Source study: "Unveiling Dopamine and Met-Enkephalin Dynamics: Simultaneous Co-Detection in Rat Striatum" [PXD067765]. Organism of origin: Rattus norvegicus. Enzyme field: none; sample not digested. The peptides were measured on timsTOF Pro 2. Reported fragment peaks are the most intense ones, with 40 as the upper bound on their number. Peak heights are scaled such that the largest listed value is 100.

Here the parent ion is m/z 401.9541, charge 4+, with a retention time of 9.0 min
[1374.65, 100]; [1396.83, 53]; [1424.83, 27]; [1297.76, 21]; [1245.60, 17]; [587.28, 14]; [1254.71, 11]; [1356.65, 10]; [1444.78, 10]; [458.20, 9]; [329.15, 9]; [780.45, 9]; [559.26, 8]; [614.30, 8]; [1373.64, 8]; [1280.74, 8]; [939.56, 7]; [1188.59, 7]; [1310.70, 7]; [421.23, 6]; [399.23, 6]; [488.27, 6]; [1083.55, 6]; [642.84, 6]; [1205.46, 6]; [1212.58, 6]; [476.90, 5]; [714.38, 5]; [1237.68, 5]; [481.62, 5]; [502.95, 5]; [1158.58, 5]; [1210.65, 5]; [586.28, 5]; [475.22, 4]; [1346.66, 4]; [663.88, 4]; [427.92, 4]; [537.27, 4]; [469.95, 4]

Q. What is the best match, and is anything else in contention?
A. RGDEKKGKDSSGEVL
Est. probability: 0.99

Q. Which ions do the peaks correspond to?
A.
m/z 329.15: b3
m/z 586.28: b5
m/z 614.30: b12-H2O^2+
m/z 714.38: b6
m/z 1083.55: b10-H2O
m/z 1188.59: b11
m/z 1245.60: b12
m/z 1346.66: a13
m/z 1356.65: b13-H2O
m/z 1374.65: b13